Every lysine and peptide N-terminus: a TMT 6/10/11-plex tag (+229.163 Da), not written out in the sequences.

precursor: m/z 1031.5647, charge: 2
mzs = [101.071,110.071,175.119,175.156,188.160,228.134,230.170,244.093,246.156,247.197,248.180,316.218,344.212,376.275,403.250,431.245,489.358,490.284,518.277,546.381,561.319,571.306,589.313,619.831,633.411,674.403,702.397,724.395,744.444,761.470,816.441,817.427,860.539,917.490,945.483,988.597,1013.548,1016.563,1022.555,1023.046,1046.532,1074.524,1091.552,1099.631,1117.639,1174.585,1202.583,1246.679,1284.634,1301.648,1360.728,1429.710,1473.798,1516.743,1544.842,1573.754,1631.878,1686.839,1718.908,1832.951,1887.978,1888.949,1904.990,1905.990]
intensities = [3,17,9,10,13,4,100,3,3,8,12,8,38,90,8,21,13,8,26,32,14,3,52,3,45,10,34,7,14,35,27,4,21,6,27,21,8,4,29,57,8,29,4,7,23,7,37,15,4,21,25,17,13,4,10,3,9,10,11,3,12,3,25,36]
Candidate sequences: {"NSSALNEEQVQSGIK": "99%"}
PTMs: only the fixed ones | Elemental formula: C81[13C]8H150N22[15N]2O31 | Monoisotopic mass: 2061.1108 Da | Matched intensity: 84% | Bonds covered: 14 of 14 | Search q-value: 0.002 | Protein match: 26S protease regulatory subunit 8, putative (PF3D7_1248900, Q8I4U5) | Protein positions: 37-51 | Protein's organism: Plasmodium falciparum | Neutral mass: 2061.115 Da | Residues whose order the peaks leave open: none
Fragment ions: 101.071 imm(Q) | 228.134 int(LN) | 230.170 whole tag | 244.093 int(NE) | 316.218 a(1) | 344.212 b(1) | 376.275 y(1) | 403.250 a(2) | 431.245 b(2) | 489.358 y(2) | 490.284 a(3) | 518.277 b(3) | 546.381 y(3) | 561.319 a(4) | 571.306 b(4)-H2O | 589.313 b(4) | 633.411 y(4) | 674.403 a(5) | 702.397 b(5) | 744.444 y(5)-NH3 | 761.470 y(5) | 816.441 b(6) | 860.539 y(6) | 917.490 a(7) | 945.483 b(7) | 988.597 y(7) | 1022.555 precursor-H2O 2+ | 1023.046 precursor-NH3 2+ | 1046.532 a(8) | 1074.524 b(8) | 1099.631 y(8)-H2O | 1117.639 y(8) | 1174.585 a(9) | 1202.583 b(9) | 1246.679 y(9) | 1284.634 b(10)-NH3 | 1301.648 b(10) | 1360.728 y(10) | 1429.710 b(11) | 1473.798 y(11) | 1516.743 b(12) | 1544.842 y(12) | 1573.754 b(13) | 1631.878 y(13) | 1686.839 b(14) | 1718.908 y(14)

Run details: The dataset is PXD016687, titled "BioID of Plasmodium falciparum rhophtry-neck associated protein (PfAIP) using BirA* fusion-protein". Organism(s): Plasmodium falciparum. Sample details: material: schizont-infected erythrocytes; genotype: PfAIP-2xFKBP-GFP with mCherry-FRB-BirA* ligase; extract: streptavidin enrichment of biotinylated proteins; method: TMT labelling, nanoLC-MS/MS Q Exactive Plus, positive DDA; mixed samples: rapalog-treated and untreated. The digesting enzyme was trypsin.